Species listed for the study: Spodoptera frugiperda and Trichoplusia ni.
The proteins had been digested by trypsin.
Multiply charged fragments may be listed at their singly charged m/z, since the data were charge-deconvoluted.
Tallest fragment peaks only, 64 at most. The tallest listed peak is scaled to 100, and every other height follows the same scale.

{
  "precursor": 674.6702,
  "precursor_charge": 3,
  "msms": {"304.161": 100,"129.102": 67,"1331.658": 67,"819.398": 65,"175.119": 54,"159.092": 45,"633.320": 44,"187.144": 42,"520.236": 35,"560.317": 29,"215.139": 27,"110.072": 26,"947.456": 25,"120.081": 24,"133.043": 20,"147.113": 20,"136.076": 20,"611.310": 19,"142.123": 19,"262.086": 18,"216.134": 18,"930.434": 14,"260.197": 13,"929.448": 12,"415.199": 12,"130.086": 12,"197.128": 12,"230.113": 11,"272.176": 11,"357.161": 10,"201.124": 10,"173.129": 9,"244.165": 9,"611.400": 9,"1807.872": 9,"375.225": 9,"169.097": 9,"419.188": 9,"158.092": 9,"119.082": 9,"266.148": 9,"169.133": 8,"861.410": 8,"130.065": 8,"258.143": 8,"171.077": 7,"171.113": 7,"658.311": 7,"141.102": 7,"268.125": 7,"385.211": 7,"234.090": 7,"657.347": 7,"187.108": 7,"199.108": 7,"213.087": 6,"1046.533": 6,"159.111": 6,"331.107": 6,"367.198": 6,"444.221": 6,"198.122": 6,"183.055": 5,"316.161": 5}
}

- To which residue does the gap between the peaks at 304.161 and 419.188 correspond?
  Peak-to-peak difference 115.027; matches aspartate (D), residue mass 115.027.

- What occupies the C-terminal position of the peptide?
  That is arginine (R).

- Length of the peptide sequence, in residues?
  17 residues.

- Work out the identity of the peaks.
  175.119 (y1 +R); 304.161 (y2 +E); 419.188 (y3 +D); 520.236 (y4 +T); 633.320 (y5 +L); 819.398 (y6 +W); 947.456 (y7 +Q); 1046.533 (y8 +V); 1331.658 (y11 +PTS); 1807.872 (y15); 215.139 (b2 +IT); 158.092 (y1-17); 929.448 (y7-18); 930.434 (y7-17); 197.128 (b2-18); 357.161 (b3-18); 187.144 (a2); 159.111 (internal SV-28); 169.097 (internal SV-18); 171.113 (internal PT-28); 187.108 (internal SV); 198.122 (internal SK-18); 199.108 (internal PT); 216.134 (internal SK); 234.090 (internal TC[Carbamidomethyl]-28); 262.086 (internal TC[Carbamidomethyl]); 385.211 (internal PTSV); 133.043 (immonium C(cam)); 159.092 (immonium W)

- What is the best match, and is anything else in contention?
    ITC[Carbamidomethyl]TSKPTSVQWLTDER - 0.99